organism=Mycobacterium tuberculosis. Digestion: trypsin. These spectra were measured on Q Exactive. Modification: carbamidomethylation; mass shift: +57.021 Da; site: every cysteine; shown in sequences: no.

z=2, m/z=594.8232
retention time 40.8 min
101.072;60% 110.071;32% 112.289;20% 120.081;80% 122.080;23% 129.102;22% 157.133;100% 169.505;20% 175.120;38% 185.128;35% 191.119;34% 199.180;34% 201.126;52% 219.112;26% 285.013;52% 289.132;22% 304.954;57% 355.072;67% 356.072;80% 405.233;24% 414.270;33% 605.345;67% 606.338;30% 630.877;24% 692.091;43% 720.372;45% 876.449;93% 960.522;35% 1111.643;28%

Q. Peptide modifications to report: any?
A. No modifications to list.

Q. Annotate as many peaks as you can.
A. y1 (175.120), y3 (405.233), y5 (605.345), y6 (720.372), y8 (876.449), b2 (185.128), y2-NH3 (289.132), a2 (157.133), immonium Q (101.072)

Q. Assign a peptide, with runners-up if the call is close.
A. AIQGVDSIVMR
Confidence in the match: 0.99

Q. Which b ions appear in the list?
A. b2.